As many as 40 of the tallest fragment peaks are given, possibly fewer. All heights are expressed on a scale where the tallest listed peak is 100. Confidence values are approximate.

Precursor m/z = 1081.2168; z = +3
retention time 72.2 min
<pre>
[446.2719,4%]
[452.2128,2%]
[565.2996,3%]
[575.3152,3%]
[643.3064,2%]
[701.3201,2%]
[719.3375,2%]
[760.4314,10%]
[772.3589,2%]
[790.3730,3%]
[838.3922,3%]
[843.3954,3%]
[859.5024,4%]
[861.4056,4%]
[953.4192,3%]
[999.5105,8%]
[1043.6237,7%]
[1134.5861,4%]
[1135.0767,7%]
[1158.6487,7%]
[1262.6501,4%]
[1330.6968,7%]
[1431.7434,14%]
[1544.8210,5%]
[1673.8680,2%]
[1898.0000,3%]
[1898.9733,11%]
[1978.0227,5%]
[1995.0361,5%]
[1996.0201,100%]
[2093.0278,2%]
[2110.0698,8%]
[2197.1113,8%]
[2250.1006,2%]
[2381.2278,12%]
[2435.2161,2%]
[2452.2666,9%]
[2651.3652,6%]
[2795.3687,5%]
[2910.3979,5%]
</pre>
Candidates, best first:
  AFLDGSGAAALASNPPQEITGDDALVGKEGLTR: high, 99%
Mods: none; Share of listed intensity explained: 83%; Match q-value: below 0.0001; Taxon: Sordaria macrospora; Measured neutral mass: 3240.629 Da; Stretches of unproven order: A1-S6, G7-A8, P16-Q17, G21-D22, A24-L25, G27-K28, G30-R33
Ion assignments:
<pre>
[446.2719,4%] (y4)
[452.2128,2%] (internal PPQE)
[565.2996,3%] (internal PPQEI)
[575.3152,3%] (y5)
[643.3064,2%] (?)
[701.3201,2%] (b8-H2O)
[719.3375,2%] (b8)
[760.4314,10%] (y7)
[772.3589,2%] (b9-H2O)
[790.3730,3%] (b9)
[838.3922,3%] (?)
[843.3954,3%] (b10-H2O)
[859.5024,4%] (y8)
[861.4056,4%] (b10)
[953.4192,3%] (?)
[999.5105,8%] (?)
[1043.6237,7%] (y10)
[1134.5861,4%] (y22(2+))
[1135.0767,7%] (?)
[1158.6487,7%] (y11)
[1262.6501,4%] (?)
[1330.6968,7%] (y13)
[1431.7434,14%] (y14)
[1544.8210,5%] (y15)
[1673.8680,2%] (y16)
[1898.0000,3%] (?)
[1898.9733,11%] (y18)
[1978.0227,5%] (y19-H2O)
[1995.0361,5%] (?)
[1996.0201,100%] (y19)
[2093.0278,2%] (?)
[2110.0698,8%] (y20)
[2197.1113,8%] (y21)
[2250.1006,2%] (?)
[2381.2278,12%] (y23)
[2435.2161,2%] (?)
[2452.2666,9%] (y24)
[2651.3652,6%] (y27)
[2795.3687,5%] (?)
[2910.3979,5%] (?)
</pre>

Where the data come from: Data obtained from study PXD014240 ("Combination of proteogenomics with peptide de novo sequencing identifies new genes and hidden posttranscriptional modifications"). Taxonomy: Sordaria macrospora. Proteolysis was carried out with trypsin.